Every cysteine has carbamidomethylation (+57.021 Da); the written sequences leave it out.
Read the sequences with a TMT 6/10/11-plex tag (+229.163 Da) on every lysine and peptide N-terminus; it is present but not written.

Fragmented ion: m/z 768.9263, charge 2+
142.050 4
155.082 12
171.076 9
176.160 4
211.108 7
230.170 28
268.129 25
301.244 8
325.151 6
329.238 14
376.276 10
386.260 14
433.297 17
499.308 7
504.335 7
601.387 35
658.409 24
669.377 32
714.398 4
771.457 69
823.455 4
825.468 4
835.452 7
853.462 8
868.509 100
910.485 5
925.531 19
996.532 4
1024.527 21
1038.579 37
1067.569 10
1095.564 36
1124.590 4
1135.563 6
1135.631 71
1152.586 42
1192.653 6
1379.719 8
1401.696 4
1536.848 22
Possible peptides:
1. QQLDSCVTK (good)
Elemental formula: C59[13C]8H115N15[15N]2O21S
Theoretical neutral mass: 1535.8383 Da
Share of listed intensity explained: 9%
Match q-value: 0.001
Source protein: Protein FAM136A (FAM136A, Q96C01)
Protein's organism: Homo sapiens
Precursor neutral mass: 1535.838 Da
Order not fixed by the main ion series: Q1-D4, S5-T8
Labelled peaks:
142.050 4 n/a
155.082 12 n/a
171.076 9 n/a
176.160 4 n/a
211.108 7 n/a
230.170 28 tag ion
268.129 25 n/a
301.244 8 n/a
325.151 6 n/a
329.238 14 n/a
376.276 10 y1
386.260 14 n/a
433.297 17 n/a
499.308 7 n/a
504.335 7 n/a
601.387 35 n/a
658.409 24 n/a
669.377 32 n/a
714.398 4 b4
771.457 69 n/a
823.455 4 y5
825.468 4 n/a
835.452 7 n/a
853.462 8 n/a
868.509 100 n/a
910.485 5 n/a
925.531 19 n/a
996.532 4 n/a
1024.527 21 n/a
1038.579 37 n/a
1067.569 10 n/a
1095.564 36 n/a
1124.590 4 n/a
1135.563 6 n/a
1135.631 71 n/a
1152.586 42 n/a
1192.653 6 n/a
1379.719 8 n/a
1401.696 4 n/a
1536.848 22 precursor

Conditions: Taxonomy: Homo sapiens. Sample details: material: esophageal biopsy; multiplexed: Barrett's esophagus, paired adjacent normal and non-Barrett's control biopsies. Enzymatic digestion was performed using trypsin. Instrument = Q Exactive HF-X. These are deconvoluted peaks, so an ion of higher charge, the precursor included, can appear at its 1+ m/z.